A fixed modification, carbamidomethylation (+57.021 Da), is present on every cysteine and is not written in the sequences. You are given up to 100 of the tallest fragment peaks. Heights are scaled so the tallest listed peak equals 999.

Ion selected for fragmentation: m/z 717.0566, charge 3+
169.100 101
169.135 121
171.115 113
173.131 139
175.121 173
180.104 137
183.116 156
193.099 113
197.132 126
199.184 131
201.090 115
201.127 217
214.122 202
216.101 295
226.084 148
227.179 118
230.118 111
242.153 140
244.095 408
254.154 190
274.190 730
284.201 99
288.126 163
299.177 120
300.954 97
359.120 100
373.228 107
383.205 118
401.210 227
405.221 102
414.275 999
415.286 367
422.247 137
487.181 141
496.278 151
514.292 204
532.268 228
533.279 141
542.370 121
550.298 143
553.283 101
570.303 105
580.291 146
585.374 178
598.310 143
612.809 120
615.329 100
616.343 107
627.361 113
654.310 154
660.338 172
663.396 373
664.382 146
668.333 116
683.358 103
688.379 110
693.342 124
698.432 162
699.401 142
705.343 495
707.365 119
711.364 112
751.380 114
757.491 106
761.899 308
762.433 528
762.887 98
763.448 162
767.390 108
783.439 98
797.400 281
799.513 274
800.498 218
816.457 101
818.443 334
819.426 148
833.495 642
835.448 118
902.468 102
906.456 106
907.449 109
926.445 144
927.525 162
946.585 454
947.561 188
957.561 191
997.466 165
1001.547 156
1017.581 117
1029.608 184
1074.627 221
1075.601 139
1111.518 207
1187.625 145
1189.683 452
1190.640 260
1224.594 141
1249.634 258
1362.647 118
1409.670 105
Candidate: LSAELLLGQLNAEHAEADVR (prob. 99%)
PTMs: none
Elemental formula: C92H153N27O32
Calculated mass: 2148.1175 Da
Mass error: +14.2 ppm
Cleavages seen: 13 of 19
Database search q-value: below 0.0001
Protein: TGF-beta-activated kinase 1 and MAP3K7-binding protein 1 (TAB1, Q15750)
Order not fixed by the main ion series: L1-S2, A3-E4, G8-Q9, A15-D18
Peak labels:
mz,ion
173.131,a2
175.121,y1
183.116,b2-H2O
201.127,b2
254.154,b3-H2O
274.190,y2
284.201,internal LLG
299.177,internal LGQ
401.210,b4
496.278,b5-H2O
514.292,b5
612.809,y11²⁺
627.361,b6
660.338,y6
668.333,y12-NH3²⁺
705.343,y13²⁺
711.364,prec-NH3³⁺
761.899,y14²⁺
797.400,y7
818.443,y15²⁺
926.445,y8
997.466,y9
1111.518,y10
1224.594,y11
1409.670,y13

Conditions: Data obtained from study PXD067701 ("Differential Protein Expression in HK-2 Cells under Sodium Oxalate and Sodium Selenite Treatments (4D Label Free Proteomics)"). Taxonomy: Homo sapiens. Experimental condition: strain: HK-2; material: cells. Digestion protease: trypsin. The measurements used Q Exactive as the mass spectrometer and HCD for fragmentation.